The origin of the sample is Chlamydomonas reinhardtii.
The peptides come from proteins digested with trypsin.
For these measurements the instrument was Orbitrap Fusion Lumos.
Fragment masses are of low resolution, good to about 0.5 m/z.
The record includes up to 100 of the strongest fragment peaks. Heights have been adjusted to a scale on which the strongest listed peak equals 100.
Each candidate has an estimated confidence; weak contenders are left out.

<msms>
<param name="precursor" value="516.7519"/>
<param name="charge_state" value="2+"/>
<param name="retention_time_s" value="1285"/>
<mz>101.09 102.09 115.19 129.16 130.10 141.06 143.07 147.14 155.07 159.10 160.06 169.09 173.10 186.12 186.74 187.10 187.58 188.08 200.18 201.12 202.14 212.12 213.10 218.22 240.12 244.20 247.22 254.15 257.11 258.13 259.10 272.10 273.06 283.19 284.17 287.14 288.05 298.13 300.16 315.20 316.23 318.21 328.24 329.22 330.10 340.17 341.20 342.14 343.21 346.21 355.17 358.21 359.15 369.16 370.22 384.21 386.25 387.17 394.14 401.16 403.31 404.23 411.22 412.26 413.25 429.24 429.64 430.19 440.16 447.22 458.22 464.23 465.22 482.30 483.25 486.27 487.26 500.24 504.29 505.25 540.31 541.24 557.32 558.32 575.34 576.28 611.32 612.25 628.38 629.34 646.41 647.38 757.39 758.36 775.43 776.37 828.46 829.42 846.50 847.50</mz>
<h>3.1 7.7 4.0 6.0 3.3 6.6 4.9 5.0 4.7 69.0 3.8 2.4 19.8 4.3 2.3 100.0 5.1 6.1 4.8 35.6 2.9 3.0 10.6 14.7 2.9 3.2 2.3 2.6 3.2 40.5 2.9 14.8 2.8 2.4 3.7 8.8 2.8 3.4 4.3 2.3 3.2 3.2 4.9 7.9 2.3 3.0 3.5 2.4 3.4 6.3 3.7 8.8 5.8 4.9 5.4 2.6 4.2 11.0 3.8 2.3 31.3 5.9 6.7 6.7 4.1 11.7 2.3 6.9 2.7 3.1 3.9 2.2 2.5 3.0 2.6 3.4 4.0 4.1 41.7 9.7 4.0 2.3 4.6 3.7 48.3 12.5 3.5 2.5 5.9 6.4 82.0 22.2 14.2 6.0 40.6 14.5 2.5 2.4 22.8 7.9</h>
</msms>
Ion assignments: y1 147.14 | y2 218.22 | y3 346.21 | y4 403.31 | y5 504.29 | y6 575.34 | y7 646.41 | y8 775.43 | y9 846.50 | b2 187.10 | b3 258.13 | b4 387.17 | b5 458.22 | y1-H2O 129.16 | y2-H2O 200.18 | y2-NH3 201.12 | y3-H2O 328.24 | y3-NH3 329.22 | y4-NH3 386.25 | y5-H2O 486.27 | y5-NH3 487.26 | y6-H2O 557.32 | y7-H2O 628.38 | y7-NH3 629.34 | y8-H2O 757.39 | y9-H2O 828.46 | b2-H2O 169.09 | b3-H2O 240.12 | b4-H2O 369.16 | a2 159.10 | y4+i 404.23 | y5+i 505.25 | y6+i 576.28 | y7+i 647.38 | y8+i 776.37 | y9+i 847.50
Top candidate: DAAEAATGQAK
Reliability: very strong
Modified residues: none
Theoretical neutral mass: 1031.4884 Da
Mass error: +0.9 ppm
Cleavages seen: 9 of 10
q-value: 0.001
Protein: Ocp3 (OCP3, B0F9V8)
Order taken from the database: D1-A2